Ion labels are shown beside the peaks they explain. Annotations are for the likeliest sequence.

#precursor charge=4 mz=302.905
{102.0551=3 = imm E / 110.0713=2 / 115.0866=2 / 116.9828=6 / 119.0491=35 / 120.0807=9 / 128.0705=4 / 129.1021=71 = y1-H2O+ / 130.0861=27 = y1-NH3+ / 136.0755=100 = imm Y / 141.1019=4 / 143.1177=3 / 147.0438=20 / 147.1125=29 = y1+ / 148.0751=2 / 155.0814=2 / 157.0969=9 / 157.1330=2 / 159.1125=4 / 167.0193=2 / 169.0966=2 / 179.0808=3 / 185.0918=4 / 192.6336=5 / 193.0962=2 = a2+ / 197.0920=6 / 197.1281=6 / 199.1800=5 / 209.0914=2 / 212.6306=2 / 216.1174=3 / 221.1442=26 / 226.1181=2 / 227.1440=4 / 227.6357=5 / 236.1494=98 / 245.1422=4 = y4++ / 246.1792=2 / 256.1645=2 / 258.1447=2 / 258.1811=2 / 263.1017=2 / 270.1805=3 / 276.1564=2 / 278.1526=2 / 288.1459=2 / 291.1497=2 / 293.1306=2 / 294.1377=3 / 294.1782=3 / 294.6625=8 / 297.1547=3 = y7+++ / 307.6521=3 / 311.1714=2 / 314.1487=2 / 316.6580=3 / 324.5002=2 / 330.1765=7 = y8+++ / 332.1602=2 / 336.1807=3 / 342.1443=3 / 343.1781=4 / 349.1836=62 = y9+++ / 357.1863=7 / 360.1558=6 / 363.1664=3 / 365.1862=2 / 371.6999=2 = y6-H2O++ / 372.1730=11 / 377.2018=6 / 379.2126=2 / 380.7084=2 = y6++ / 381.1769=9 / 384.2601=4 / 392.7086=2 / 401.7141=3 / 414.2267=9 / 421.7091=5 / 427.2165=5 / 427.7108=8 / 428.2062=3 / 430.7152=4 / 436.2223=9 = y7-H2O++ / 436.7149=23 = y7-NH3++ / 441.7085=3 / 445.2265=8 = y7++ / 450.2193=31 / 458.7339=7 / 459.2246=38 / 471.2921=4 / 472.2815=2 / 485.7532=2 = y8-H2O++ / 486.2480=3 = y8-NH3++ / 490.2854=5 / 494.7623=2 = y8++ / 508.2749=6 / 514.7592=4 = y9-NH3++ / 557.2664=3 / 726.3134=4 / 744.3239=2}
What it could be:
  YGVERDRADK	0.99
Elemental formula: C50H81N17O18 | Intensity explained: 40% | Taxon: Homo sapiens | Measured neutral mass: 1207.591 Da

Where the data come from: Sample from Homo sapiens. Sample details: material: colorectal tissue, microdissected cells (FFPE); clinical group: adenoma. Digestion enzyme: trypsin. The fragments were produced by HCD.